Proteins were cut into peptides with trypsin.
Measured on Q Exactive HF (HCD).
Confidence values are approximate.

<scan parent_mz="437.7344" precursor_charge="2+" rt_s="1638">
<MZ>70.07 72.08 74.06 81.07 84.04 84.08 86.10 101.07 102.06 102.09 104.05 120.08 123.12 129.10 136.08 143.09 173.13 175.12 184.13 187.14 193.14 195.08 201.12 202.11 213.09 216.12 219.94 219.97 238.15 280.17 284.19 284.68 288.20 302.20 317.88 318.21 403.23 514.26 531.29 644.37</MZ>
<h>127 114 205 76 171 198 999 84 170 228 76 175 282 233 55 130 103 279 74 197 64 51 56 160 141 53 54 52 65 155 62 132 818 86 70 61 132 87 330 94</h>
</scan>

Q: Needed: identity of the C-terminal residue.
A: Arginine [R].

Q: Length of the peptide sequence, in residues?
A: Number of residues: 7.

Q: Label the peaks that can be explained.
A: 175.12 (y1) | 288.20 (y2) | 403.23 (y3) | 531.29 (y4) | 644.37 (y5) | 514.26 (y4-NH3) | 213.09 (b2-H2O) | 102.06 (a1) | 74.06 (Imm-T) | 84.04 (Imm-Q-NH3) | 86.10 (Imm-L/I) | 101.07 (Imm-Q)

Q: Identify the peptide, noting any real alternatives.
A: [Acetyl]-STLQDIR
ID confidence: high

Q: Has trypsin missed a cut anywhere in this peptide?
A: The peptide contains none.

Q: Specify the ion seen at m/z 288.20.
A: Ion: y2. m/z: 288.20. Corresponds to the last 2 residues (IR), charge 1+.

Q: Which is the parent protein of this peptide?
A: GAP40 (BN1205_001980, B9PRA3), residues 2 to 8.

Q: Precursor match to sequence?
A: Theoretical m/z 437.7351; mass error -1.5 ppm.